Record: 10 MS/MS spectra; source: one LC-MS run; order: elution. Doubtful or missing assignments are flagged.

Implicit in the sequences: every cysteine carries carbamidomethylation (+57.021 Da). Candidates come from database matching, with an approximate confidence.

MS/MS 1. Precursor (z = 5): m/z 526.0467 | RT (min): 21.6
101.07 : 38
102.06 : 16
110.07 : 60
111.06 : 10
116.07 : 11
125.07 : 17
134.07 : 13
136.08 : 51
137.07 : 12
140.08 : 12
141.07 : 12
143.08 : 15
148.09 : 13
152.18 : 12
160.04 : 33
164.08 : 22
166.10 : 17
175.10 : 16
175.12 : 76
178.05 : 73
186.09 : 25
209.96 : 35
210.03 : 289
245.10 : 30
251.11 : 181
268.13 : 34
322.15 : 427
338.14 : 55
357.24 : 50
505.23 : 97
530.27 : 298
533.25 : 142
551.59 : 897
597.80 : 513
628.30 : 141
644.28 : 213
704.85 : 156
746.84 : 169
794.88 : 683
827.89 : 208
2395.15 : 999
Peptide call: [+42.0106]-AHAPNQQGQPM[+15.9949]VDHKREPCPDR
Assignment confidence: probable, 90%
Chemical formula: C107H168N38O36S2
Matched intensity: 45%
Order not shown by the fragments: A1-H2, P4-N5, Q6-Q9, P10-M11, V12-D13, H14-E17, P18-D21
What each peak is: y13^3+ at 551.59; y9^2+ at 597.80; b3 at 322.15; y5 at 644.28; b2 at 251.11; y11^2+ at 704.85; b5 at 533.25; y1 at 175.12; imm H at 110.07; imm Q at 101.07; int PM[+15.9949] at 245.10; int QG at 186.09; imm E at 102.06

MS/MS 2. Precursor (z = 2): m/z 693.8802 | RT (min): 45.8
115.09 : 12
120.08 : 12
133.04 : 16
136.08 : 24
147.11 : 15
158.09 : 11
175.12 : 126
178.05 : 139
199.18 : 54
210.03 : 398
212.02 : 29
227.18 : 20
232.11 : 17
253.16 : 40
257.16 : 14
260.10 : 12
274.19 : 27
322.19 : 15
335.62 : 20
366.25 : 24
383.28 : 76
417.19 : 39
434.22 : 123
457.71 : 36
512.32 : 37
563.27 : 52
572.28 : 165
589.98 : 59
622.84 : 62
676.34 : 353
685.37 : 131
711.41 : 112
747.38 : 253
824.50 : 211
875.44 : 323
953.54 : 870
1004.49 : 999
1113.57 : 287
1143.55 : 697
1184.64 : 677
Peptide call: ILREQALECVR
Assignment confidence: secure, 99%
Chemical formula: C58H103N19O18S
Matched intensity: 77%
Order not shown by the fragments: none
What each peak is: y8 at 1004.49; b8 at 953.54; y9-NH3 at 1143.55; y5 at 676.34; y7 at 875.44; b9 at 1113.57; y6 at 747.38; b7 at 824.50; y9-NH3^2+ at 572.28; precursor-NH3^2+ at 685.37; y1 at 175.12; y3 at 434.22; b6 at 711.41; b3 at 383.28; a2 at 199.18; y4 at 563.27; y3-NH3 at 417.19; b4 at 512.32; y2 at 274.19; b3-NH3 at 366.25; b2 at 227.18; int CV-CO at 232.11; imm C(cam) at 133.04; y2-NH3 at 257.16; int CV at 260.10; y1-NH3 at 158.09

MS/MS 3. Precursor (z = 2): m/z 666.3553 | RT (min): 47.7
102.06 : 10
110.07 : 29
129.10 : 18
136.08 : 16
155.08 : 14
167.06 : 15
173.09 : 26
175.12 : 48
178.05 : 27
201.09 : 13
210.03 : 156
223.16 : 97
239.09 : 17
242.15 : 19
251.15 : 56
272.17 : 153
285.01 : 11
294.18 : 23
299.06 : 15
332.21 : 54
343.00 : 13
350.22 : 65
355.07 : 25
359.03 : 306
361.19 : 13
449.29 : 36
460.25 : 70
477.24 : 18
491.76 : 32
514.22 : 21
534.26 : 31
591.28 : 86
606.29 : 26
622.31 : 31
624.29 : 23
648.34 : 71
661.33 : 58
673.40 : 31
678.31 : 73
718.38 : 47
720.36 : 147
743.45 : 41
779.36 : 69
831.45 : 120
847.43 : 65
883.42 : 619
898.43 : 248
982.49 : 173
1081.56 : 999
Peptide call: HIVVPNPDVEGR
Assignment confidence: secure, 99%
Chemical formula: C58H94N18O18
Matched intensity: 52%
Order not shown by the fragments: H1-I2, P5-D8, V9-G11
What each peak is: y10 at 1081.56; y8 at 883.42; y9 at 982.49; a2 at 223.16; y4 at 460.25; b3 at 350.22; b2 at 251.15; b3-H2O at 332.21; y1 at 175.12; b4 at 449.29; imm H at 110.07; imm E at 102.06

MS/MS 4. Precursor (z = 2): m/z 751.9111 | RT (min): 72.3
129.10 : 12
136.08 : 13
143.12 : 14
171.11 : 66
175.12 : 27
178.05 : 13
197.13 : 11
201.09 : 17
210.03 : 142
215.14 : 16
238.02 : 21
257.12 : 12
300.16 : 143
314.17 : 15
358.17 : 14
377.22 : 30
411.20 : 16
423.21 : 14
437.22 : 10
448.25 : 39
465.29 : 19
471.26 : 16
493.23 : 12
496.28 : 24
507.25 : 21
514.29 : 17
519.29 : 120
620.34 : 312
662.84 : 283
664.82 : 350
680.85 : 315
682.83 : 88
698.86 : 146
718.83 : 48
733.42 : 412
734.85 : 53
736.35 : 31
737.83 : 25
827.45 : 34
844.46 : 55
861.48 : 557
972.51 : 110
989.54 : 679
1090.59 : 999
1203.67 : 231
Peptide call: VAELTQQLTAATTR
Assignment confidence: secure, 99%
Chemical formula: C63H111N19O23
Matched intensity: 70%
Order not shown by the fragments: V1-A2
What each peak is: y10 at 1090.59; y9 at 989.54; y8 at 861.48; y7 at 733.42; y6 at 620.34; y11 at 1203.67; b3 at 300.16; y5 at 519.29; y9-NH3 at 972.51; b2 at 171.11; y8-NH3 at 844.46; y4 at 448.25; y3 at 377.22; y1 at 175.12; b5-H2O at 496.28; int AE at 201.09; b5 at 514.29; int LTQQ at 471.26; int LT at 215.14; int AEL at 314.17; int TQQ at 358.17; a2 at 143.12; int QQ at 257.12; int LT-H2O at 197.13

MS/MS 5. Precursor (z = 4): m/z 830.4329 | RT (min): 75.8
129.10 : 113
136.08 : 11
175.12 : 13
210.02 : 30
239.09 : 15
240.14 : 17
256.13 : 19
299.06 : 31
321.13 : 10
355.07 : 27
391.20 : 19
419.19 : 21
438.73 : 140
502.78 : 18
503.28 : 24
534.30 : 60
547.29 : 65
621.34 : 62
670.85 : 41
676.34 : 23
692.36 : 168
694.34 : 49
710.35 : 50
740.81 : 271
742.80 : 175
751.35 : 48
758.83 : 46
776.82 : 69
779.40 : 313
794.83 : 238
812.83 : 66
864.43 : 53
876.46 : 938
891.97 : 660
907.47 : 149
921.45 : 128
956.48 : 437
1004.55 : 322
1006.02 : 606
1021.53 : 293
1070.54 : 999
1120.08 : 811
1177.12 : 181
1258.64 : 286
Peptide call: [+42.0106]-SKPASYKYLVEVEPARPANGDKPSASPVYR
Assignment confidence: probable, 85%
Chemical formula: C149H232N40O46
Matched intensity: 71%
Order not shown by the fragments: S1-Y6, K7-L9, P14-D21, P27-Y29
What each peak is: y20^2+ at 1070.54; y8 at 876.46; y21^2+ at 1120.08; y17^2+ at 891.97; y19^2+ at 1006.02; y18^2+ at 956.48; y9 at 1004.55; y7 at 779.40; y6 at 692.36; y8^2+ at 438.73; int PASYK at 547.29; y5 at 621.34; y4 at 534.30; int PASYKY at 710.35; b6 at 676.34; int PASY at 419.19; int PAS at 256.13; y9^2+ at 502.78; b2-H2O at 240.14; y1 at 175.12; imm Y at 136.08

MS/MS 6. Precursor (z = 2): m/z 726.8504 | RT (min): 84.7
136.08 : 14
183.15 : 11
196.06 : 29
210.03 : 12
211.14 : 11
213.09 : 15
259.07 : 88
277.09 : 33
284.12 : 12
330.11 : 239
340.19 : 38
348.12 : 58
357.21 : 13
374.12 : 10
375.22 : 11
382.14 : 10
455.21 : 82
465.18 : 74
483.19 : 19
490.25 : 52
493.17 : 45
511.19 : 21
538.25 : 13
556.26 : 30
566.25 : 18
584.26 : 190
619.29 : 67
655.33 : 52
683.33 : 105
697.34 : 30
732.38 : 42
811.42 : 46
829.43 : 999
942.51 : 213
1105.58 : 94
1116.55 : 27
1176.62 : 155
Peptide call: EM[+15.9949]AYIPLEDEVK
Assignment confidence: secure, 99%
Chemical formula: C64H101N13O23S
Matched intensity: 90%
Order not shown by the fragments: E1-M2, E10-K12
What each peak is: y7 at 829.43; b3-H2O at 330.11; y8 at 942.51; int PLEDE at 584.26; y10 at 1176.62; int PLEDEV at 683.33; y9 at 1105.58; b2-H2O at 259.07; int PLED at 455.21; y5 at 619.29; b3 at 348.12; y4 at 490.25; y7-H2O at 811.42; b4-H2O at 493.17; y6 at 732.38; int PLE at 340.19; b2 at 277.09; b4 at 511.19; a4 at 483.19; b2-CH4SO at 213.09; imm Y at 136.08; y3-H2O at 357.21; b3-CH4SO at 284.12; y3 at 375.22; int IP at 211.14; int IP-CO at 183.15; int EDE at 374.12; int M[+15.9949]AY at 382.14

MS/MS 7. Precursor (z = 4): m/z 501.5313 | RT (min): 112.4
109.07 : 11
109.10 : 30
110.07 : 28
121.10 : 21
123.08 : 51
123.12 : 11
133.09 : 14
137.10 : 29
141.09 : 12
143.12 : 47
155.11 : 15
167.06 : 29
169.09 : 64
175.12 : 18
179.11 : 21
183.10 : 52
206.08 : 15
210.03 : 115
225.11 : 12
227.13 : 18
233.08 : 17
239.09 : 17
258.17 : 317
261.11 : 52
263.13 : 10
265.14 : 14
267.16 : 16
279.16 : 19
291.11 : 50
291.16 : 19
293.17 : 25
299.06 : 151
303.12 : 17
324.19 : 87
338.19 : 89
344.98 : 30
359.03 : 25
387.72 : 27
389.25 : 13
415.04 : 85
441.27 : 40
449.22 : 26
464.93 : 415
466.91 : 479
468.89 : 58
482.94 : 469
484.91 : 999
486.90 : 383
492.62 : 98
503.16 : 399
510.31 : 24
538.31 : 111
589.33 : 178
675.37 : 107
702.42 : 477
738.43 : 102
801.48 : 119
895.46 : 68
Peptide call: GLLEDPRVNAHVLAELTR
Assignment confidence: probable, 90%
Chemical formula: C87H147N27O27
Matched intensity: 17%
Order not shown by the fragments: G1-D5, P6-H11, A14-E15, L16-T17
What each peak is: y6 at 702.42; y5 at 589.33; y7 at 801.48; y13^2+ at 738.43; y13^3+ at 492.62; a2 at 143.12; imm H at 110.07; y1 at 175.12; y3 at 389.25

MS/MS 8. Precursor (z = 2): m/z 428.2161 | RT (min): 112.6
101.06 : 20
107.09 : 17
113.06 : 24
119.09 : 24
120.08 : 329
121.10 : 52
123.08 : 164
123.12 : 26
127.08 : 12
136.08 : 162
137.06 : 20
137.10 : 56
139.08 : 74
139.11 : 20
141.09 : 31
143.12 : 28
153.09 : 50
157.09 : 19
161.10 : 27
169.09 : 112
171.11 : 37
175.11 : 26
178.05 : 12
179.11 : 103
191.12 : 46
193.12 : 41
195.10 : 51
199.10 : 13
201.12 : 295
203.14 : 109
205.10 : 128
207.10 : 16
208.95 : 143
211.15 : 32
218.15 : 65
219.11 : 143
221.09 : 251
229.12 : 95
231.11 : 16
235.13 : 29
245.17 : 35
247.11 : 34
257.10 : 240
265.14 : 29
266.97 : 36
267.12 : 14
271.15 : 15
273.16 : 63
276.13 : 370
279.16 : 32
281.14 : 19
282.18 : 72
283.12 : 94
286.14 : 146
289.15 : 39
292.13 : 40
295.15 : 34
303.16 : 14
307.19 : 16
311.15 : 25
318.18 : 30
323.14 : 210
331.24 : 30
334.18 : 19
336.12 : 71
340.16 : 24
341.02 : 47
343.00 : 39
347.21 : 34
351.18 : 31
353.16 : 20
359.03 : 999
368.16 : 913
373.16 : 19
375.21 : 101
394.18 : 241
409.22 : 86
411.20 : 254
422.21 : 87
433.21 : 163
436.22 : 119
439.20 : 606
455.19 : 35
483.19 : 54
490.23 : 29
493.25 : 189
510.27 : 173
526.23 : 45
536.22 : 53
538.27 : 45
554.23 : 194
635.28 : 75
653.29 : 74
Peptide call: YGFAVDLA
Assignment confidence: probable, 90%
Chemical formula: C41H58N8O12
Matched intensity: 40%
Order not shown by the fragments: Y1-G2, L7-A8
What each peak is: b3 at 368.16; b4 at 439.20; int GFA at 276.13; imm F at 120.08; a4 at 411.20; b2 at 221.09; a5 at 510.27; int FAVD at 433.21; imm Y at 136.08; int AVD at 286.14; y2 at 203.14; int GFAV at 375.21; b6-H2O at 635.28; b6 at 653.29; b5 at 538.27; a3 at 340.16

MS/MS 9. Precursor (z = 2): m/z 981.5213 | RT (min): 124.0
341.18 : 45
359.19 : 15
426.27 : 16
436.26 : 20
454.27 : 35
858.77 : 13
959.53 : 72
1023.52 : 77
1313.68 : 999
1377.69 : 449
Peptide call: TGLSIIPQEPVM[+15.9949]FTGTVR
Assignment confidence: uncertain, 60%
What each peak is: y12-CH4SO at 1313.68; y12 at 1377.69; y9 at 1023.52; y9-CH4SO at 959.53; b4-H2O at 341.18; b5-H2O at 454.27; b4 at 359.19

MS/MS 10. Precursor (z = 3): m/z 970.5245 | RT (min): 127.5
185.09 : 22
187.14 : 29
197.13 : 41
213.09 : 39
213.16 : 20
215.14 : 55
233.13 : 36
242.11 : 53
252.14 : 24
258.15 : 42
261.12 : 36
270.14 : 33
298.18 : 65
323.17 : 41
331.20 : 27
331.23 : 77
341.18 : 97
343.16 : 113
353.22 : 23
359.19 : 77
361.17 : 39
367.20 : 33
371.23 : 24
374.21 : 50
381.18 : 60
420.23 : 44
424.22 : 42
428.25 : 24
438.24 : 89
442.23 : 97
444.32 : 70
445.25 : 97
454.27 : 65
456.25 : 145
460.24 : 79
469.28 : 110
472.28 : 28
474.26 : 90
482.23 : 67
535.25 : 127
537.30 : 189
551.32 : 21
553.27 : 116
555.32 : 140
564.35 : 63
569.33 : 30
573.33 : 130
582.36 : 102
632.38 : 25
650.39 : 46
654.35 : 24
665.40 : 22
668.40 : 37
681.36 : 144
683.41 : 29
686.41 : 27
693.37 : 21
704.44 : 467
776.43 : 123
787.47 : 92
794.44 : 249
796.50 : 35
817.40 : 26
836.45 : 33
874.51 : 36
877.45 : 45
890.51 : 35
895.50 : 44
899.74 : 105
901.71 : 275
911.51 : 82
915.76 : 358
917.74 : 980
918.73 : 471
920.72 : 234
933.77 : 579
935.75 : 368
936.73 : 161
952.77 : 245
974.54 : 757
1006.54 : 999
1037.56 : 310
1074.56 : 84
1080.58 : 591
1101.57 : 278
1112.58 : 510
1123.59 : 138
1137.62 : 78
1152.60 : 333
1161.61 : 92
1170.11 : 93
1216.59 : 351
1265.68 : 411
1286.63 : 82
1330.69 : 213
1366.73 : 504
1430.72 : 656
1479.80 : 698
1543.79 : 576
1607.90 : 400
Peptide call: LTTSAVLPDPATAKLTLDYSM[+15.9949]PYLALK
Assignment confidence: secure, 99%
Chemical formula: C133H217N29O41S
Matched intensity: 56%
Order not shown by the fragments: L1-T2, T3-A5, P8-D9, P10-A13, K14-L15, T16-L17, Y19-M21, P22-Y23, A25-K27
What each peak is: y18^2+ at 1006.54; y18-CH4SO^2+ at 974.54; y13-CH4SO at 1479.80; y12 at 1430.72; y20-CH4SO^2+ at 1080.58; y20^2+ at 1112.58; y12-CH4SO at 1366.73; y6 at 704.44; y11-CH4SO at 1265.68; y14-CH4SO at 1607.90; y10 at 1216.59; y10-CH4SO at 1152.60; y9-CH4SO at 1037.56; y9 at 1101.57; b5-H2O at 456.25; b6-H2O at 555.32; b6 at 573.33; int PDPATA at 553.27; int PATAK at 469.28; int PATAKL at 582.36; int PYLA at 445.25; int PATA at 341.18; y7-CH4SO at 787.47; b5 at 474.26; y3 at 331.23; int TSAV at 359.19; y4 at 444.32; int PDPAT at 482.23; b3-H2O at 298.18; int PDPA at 381.18; b2 at 215.14; int PYL at 374.21; int SAV at 258.15; b2-H2O at 197.13; int TTSA at 361.17; b7-H2O at 668.40; y8-CH4SO at 874.51; y14^2+ at 836.45; int PAT at 270.14; a2 at 187.14; b7 at 686.41; int PAT-H2O at 252.14; int SAVL at 371.23

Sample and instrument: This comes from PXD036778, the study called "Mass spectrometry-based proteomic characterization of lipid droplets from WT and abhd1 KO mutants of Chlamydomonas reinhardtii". Biological source: Chlamydomonas reinhardtii. Lipid droplets were isolated from nitrogen-starved Chlamydomonas reinhardtii wild type and two abhd1 insertional knockout mutants. Label-free proteomics compares the LD protein composition between the mutants and wild type, with three replicates each. Recorded for this sample: material: isolated lipid droplets; treatment: nitrogen starvation; genotype: wild type. Protein digestion was performed with trypsin. Measurements were performed with Q Exactive HF as the instrument.